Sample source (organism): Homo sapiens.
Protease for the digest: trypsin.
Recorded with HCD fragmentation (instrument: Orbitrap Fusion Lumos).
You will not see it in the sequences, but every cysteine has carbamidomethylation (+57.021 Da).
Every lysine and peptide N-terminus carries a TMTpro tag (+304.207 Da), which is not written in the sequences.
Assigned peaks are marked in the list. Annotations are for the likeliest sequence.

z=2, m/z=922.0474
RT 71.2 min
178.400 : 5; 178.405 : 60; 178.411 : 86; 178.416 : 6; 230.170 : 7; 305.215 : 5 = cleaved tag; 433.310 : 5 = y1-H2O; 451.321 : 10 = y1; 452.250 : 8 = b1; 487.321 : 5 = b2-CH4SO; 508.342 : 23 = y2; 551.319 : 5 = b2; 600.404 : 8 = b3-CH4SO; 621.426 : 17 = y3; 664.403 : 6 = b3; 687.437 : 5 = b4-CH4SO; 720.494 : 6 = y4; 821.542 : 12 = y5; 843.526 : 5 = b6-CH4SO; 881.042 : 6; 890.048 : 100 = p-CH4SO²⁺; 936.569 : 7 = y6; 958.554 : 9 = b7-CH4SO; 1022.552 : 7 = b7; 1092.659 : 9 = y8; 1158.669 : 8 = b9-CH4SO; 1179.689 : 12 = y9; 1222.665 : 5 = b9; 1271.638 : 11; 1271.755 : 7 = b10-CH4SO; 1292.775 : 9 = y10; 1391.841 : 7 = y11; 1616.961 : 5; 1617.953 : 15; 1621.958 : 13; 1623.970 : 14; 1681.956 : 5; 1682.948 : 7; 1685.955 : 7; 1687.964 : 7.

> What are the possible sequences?
M[+15.9949]VLSGVDTVLGK (0.99)

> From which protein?
Perilipin-3 (PLIN3, O60664), residues 184 to 195.

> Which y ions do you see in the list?
y1, y2, y3, y4, y5, y6, y8, y9, y10 and y11.